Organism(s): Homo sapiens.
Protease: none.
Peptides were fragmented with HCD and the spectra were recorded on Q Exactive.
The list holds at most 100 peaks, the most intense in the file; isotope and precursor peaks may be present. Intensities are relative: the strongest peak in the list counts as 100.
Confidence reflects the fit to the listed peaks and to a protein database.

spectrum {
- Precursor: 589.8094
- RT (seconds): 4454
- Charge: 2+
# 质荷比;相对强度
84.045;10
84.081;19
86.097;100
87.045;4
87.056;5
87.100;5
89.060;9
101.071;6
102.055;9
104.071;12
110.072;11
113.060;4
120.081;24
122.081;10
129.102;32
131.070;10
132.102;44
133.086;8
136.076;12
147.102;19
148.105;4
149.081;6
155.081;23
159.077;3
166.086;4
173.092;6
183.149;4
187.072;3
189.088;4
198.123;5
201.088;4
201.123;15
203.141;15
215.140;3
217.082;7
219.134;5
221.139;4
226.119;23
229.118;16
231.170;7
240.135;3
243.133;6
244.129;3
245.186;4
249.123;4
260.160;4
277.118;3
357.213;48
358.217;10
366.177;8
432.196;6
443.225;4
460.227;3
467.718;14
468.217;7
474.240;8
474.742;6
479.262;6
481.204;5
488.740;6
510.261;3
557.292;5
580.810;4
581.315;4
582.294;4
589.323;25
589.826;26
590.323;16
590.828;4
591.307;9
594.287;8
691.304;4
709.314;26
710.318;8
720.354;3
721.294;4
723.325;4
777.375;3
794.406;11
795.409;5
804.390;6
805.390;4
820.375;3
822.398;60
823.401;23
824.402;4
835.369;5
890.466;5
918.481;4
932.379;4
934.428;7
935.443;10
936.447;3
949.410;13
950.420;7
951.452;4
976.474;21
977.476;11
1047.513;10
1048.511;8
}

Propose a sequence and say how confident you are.
VEHLDDLPGAL
Estimated confidence: 99%

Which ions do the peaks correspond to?
- 132.102: y1
- 203.141: y2
- 260.160: y3
- 357.213: y4
- 229.118: b2
- 366.177: b3
- 479.262: b4
- 594.287: b5
- 709.314: b6
- 822.398: b7
- 460.227: b8++
- 976.474: b9
- 488.740: b9++
- 1047.513: b10
- 691.304: b6-H2O
- 804.390: b7-H2O
- 201.123: a2
- 794.406: a7
- 155.081: int PG
- 226.119: int PGA
- 481.204: int HLDD
- 84.045: imm(E-H2O)
- 86.097: imm(L/I)
- 102.055: imm(E)
- 110.072: imm(H)
- 87.100: imm(L/I) isotope
- 358.217: y4 isotope
- 710.318: b6 isotope
- 795.409: a7 isotope
- 805.390: b7-H2O isotope
- 823.401: b7 isotope
- 824.402: b7 2nd isotope
- 977.476: b9 isotope
- 1048.511: b10 isotope

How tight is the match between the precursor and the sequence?
Compared with the calculated m/z (589.8062), the error amounts to +5.4 ppm.

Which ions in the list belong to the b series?
b2, b3, b4, b5, b6, b7, b8, b9 and b10.